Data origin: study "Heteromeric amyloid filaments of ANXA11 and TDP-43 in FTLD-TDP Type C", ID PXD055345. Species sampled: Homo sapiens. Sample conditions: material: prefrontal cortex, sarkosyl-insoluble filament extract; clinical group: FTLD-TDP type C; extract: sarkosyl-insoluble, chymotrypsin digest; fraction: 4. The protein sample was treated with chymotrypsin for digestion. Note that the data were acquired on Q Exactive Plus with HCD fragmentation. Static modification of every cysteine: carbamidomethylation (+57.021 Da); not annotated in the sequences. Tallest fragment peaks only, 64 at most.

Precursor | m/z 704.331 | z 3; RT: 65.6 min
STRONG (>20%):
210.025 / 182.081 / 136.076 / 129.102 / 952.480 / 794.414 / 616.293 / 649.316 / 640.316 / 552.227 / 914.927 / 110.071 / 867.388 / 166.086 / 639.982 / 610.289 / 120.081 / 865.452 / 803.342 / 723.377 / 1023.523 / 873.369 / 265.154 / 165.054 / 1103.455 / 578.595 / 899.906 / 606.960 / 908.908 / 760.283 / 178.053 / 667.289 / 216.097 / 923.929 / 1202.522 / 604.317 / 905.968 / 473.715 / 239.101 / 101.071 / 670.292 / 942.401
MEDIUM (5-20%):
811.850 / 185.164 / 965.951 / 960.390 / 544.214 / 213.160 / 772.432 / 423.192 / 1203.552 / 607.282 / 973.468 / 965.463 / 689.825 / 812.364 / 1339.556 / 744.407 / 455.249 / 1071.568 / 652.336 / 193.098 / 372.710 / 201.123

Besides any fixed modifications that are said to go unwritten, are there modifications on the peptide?
Negative.

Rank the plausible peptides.
GYGHESELSQASAAARNSLY [almost certain]

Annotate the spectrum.
182.08 → y1
136.08 → imm Y
952.48 → y9
794.41 → y7
110.07 → imm H
865.45 → y8
723.38 → y6
1023.52 → y10
873.37 → b8
899.91 → b18-H2O 2+
908.91 → b18 2+
760.28 → b7
101.07 → imm Q
942.40 → b9-H2O
960.39 → b9
544.21 → b5
965.46 → b19 2+
652.34 → y5
193.10 → a2